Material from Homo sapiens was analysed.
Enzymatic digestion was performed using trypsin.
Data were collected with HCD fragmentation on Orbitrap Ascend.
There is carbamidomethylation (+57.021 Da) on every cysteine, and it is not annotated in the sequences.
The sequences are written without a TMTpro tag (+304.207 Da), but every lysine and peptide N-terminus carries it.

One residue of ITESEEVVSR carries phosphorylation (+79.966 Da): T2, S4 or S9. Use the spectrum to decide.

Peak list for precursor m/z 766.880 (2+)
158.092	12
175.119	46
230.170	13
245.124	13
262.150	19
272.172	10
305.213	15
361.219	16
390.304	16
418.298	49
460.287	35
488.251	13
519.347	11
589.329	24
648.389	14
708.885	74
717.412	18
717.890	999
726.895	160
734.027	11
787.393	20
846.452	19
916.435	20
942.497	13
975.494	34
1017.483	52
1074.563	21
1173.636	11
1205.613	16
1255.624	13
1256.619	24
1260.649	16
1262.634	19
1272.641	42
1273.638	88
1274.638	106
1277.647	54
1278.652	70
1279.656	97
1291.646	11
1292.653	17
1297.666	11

There is a fit between b2 at 519.347 and b3 at 648.389 and S4, and none between b2 at 519.347 and b3 at 648.389 and T2. Putting the modification on S4 matches y2 at 262.150, y4 at 460.287 and y5 at 589.329; putting it on S9 does not. The modification is located at S4, i.e. ITES(ph)EEVVSR.

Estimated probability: 0.99
Peak identities: 175.119 y1, 262.150 y2, 361.219 y3, 460.287 y4, 589.329 y5, 418.298 b1, 519.347 b2, 648.389 b3, 158.092 y1-NH3, 245.124 y2-NH3, 787.393 y7-H3PO4, 916.435 y8-H3PO4, 1017.483 y9-H3PO4, 717.412 b4-H3PO4, 846.452 b5-H3PO4, 975.494 b6-H3PO4, 1074.563 b7-H3PO4, 1173.636 b8-H3PO4, 390.304 a1, 717.890 parent-H3PO4²⁺, 305.213 tag ion